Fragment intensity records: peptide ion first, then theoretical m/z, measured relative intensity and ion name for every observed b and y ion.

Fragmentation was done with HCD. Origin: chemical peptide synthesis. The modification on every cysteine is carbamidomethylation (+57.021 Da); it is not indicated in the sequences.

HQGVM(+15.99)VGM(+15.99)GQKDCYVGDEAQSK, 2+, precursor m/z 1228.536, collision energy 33
234.145	288	y2
266.125	391	b2
422.215	186	b4
433.241	300	y4
562.283	285	y5
668.318	141	b6
734.332	383	y7
1185.550	999	b11

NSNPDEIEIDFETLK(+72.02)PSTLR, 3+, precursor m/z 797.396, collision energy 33
175.119	249	y1
202.082	157	b2
287.171	91	y5²⁺
288.203	35	y2
316.125	52	b3
389.251	48	y3
476.283	59	y4
573.336	999	y5
657.247	64	b6
770.332	43	b7
773.452	387	y6
886.536	157	y7
899.374	65	b8
987.583	204	y8
1116.626	98	y9
1127.485	48	b10
1378.721	47	y11

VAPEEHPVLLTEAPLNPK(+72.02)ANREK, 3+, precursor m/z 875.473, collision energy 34
147.113	62	y1
171.113	83	b2
457.756	351	y7²⁺
514.778	159	y8²⁺
526.251	22	b5
546.299	64	y4
571.320	19	y9²⁺
593.827	17	b11²⁺
617.337	170	y5
619.846	216	y10²⁺
655.365	107	y11²⁺
658.348	26	b12²⁺
663.310	161	b6
760.362	18	b7
770.410	25	y13²⁺
817.453	79	y6
826.952	41	y14²⁺
859.431	62	b8
914.505	999	y7
972.515	106	b9
981.555	155	y17²⁺
1028.548	451	y8
1050.084	26	y18²⁺
1085.599	149	b10
1114.605	24	y19²⁺
1141.632	110	y9
1186.647	47	b11
1227.653	97	y21²⁺
1238.685	652	y10
1309.722	154	y11
1315.689	122	b12
1386.726	298	b13
1438.765	61	y12
1539.812	94	y13
1652.897	28	y14
1962.102	26	y17

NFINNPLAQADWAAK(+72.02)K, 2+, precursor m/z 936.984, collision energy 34
147.113	143	y1
262.119	736	b2
347.229	363	y2
375.203	599	b3
418.266	327	y3
489.246	111	b4
489.303	255	y4
603.289	95	b5
635.843	136	y11²⁺
675.382	408	y5
700.341	26	b6
790.409	216	y6
861.446	359	y7
989.505	384	y8
1060.542	623	y9
1173.626	151	y10
1270.679	999	y11
1384.722	163	y12
1498.765	251	y13
1611.849	39	y14

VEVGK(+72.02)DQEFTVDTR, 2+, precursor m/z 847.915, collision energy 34
175.119	775	y1
229.118	741	b2
276.167	586	y2
391.194	145	y3
738.378	137	y6
867.421	277	y7
995.479	244	y8
1110.506	999	y9
1310.622	159	y10
1367.644	301	y11
1419.664	486	b12

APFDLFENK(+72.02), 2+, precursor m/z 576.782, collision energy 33
169.097	525	b2
316.166	60	b3
431.193	175	b4
462.219	368	y3
541.264	616	y8²⁺
544.277	42	b5
609.288	415	y4
691.345	30	b6
722.372	413	y5
820.388	57	b7
837.399	830	y6
984.467	999	y7
1081.520	84	y8

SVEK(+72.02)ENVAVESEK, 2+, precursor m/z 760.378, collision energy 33
147.113	999	y1
187.108	612	b2
276.155	461	y2
316.150	680	b3
363.187	313	y3
492.230	445	y4
662.336	547	y6
875.447	433	y8
1004.490	405	y9

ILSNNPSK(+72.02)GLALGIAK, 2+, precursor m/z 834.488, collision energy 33
147.113	118	y1
218.150	237	y2
227.175	232	b2
314.207	60	b3
331.234	54	y3
388.255	301	y4
428.250	22	b4
501.340	166	y5
542.293	110	b5
563.845	278	y11²⁺
572.377	211	y6
620.867	25	y12²⁺
685.461	77	y7
742.482	491	y8
942.598	143	y9
1029.630	195	y10
1126.683	999	y11
1240.726	118	y12
1354.769	65	y13
1441.801	181	y14

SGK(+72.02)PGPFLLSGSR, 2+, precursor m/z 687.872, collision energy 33
145.061	13	b2
175.119	18	y1
262.151	4	y2
319.172	18	y3
345.177	386	b3
406.204	60	y4
438.751	76	y8²⁺
442.230	5	b4
467.261	10	y9²⁺
499.251	6	b5
515.788	154	y10²⁺
519.289	78	y5
615.846	23	y11²⁺
632.373	59	y6
743.372	2	b7
779.441	28	y7
856.456	6	b8
876.494	93	y8
933.515	132	y9
1030.568	999	y10
1230.684	1	y11

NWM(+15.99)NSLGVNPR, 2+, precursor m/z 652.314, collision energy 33
175.119	156	y1
272.172	276	y2
301.130	279	b2
386.215	327	y3
448.165	132	b3
485.283	94	y4
542.305	736	y5
655.389	415	y6
742.421	395	y7
856.464	999	y8
1003.499	506	y9

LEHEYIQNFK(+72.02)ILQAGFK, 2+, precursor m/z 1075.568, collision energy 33
147.113	419	y1
294.181	249	y2
351.203	404	y3
380.193	939	b3
422.240	737	y4
509.235	999	b4
550.298	380	y5
663.382	555	y6
672.299	962	b5
776.466	315	y7
785.383	445	b6
913.441	196	b7
954.504	144	y15²⁺
976.583	315	y8
1027.484	147	b8
1174.553	293	b9
1237.694	340	y10
1365.753	373	y11
1374.669	296	b10
1641.900	146	y13

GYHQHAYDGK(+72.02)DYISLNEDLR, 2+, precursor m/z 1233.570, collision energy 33
175.119	278	y1
288.203	999	y2
403.230	140	y3
646.315	206	y5
759.400	174	y6

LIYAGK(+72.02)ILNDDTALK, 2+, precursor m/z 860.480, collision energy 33
147.113	192	y1
227.175	977	b2
260.197	164	y2
331.234	134	y3
390.239	345	b3
432.282	299	y4
461.276	94	b4
547.309	183	y5
601.835	27	y10²⁺
662.336	164	y6
718.413	155	b6
776.378	559	y7
787.427	49	b14²⁺
889.463	999	y8
1002.547	947	y9
1202.663	210	y10
1259.684	847	y11
1330.721	455	y12
1493.785	376	y13